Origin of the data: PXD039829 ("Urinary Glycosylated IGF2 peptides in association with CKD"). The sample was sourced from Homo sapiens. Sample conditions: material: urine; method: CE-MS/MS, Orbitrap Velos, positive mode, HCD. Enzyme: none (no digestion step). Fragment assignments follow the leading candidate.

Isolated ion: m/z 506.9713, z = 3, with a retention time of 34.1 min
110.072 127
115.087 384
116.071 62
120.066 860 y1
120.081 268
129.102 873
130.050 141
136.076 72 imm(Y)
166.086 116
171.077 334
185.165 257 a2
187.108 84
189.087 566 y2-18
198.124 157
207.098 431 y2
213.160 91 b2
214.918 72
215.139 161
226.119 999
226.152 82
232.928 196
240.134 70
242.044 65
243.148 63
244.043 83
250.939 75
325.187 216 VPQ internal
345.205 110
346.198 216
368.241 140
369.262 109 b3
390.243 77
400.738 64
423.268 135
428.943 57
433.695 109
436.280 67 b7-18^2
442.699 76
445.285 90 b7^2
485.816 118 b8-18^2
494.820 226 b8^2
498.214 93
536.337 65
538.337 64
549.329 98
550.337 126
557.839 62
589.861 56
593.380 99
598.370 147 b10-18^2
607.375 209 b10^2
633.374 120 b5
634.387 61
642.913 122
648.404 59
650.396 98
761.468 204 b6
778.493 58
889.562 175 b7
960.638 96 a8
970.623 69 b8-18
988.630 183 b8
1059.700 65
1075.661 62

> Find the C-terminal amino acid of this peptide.
T = threonine.

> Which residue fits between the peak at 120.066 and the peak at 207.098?
Peak-to-peak difference 87.032; matches serine (S), residue mass 87.032.

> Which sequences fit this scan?
LVRYTKKVPQVST
Probability correct: 99%

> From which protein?
Albumin (ALB, P02768), residues 432 to 444.

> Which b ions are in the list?
b2, b3, b5, b6, b7, b8 and b10.

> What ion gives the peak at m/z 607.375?
Peak m/z 607.375 -> b10^2: the first 10 residues (LVRYTKKVPQ), charge 2+.